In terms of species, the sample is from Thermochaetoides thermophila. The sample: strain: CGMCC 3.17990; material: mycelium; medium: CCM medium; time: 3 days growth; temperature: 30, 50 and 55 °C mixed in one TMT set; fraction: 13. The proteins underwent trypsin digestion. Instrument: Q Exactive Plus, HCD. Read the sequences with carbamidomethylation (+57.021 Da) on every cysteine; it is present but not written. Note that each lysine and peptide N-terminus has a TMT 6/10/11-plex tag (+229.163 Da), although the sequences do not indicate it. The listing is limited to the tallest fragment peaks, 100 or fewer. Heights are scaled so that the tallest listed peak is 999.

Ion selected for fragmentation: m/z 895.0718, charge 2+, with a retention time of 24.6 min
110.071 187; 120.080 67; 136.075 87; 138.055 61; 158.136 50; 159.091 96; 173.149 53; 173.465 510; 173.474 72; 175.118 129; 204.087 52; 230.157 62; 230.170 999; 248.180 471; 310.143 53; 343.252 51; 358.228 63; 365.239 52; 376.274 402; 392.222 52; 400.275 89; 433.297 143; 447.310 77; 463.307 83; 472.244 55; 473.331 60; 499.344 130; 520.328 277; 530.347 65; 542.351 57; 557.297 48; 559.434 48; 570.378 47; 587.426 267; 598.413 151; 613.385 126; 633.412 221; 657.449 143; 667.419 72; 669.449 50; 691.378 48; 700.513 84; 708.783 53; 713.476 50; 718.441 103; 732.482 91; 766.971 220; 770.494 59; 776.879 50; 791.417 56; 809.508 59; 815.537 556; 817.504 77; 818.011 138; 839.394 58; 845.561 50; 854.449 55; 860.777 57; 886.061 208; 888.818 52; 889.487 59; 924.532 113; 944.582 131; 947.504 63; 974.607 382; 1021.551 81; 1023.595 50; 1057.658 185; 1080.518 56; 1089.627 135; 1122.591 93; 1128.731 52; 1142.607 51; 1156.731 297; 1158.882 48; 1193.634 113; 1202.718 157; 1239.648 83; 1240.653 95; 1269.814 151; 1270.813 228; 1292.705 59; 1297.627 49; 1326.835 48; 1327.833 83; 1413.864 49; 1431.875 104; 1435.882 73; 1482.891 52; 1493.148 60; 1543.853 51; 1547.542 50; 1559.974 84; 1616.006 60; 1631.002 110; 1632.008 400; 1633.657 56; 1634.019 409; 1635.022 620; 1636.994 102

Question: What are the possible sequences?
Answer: KLDELVLGSK
Chance of being right: 0.99
Also possible: n/a

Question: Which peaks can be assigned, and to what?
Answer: 230.17: intact tag | 358.23: y5-NH3++ | 376.27: y1 | 463.31: y2 | 520.33: y3 | 559.43: a1 | 587.43: b1 | 633.41: y4 | 700.51: b2 | 732.48: y5 | 815.54: b3 | 845.56: y6 | 886.06: precursor-H2O++ | 944.58: b4 | 974.61: y7 | 1057.66: b5 | 1089.63: y8 | 1128.73: a6 | 1156.73: b6 | 1202.72: y9 | 1269.81: b7 | 1270.81: b7 isotope | 1326.84: b8 | 1413.86: b9
Probably co-isolated: GIVVATGMATEVGK, charge 2, m/z 896.02; its peaks: 400.28: b2 | 433.30: y2 | 499.34: b3 | 598.41: b4 | 669.45: b5 | 770.49: b6 | 1021.55: y8 | 1193.63: y10 | 1292.71: y11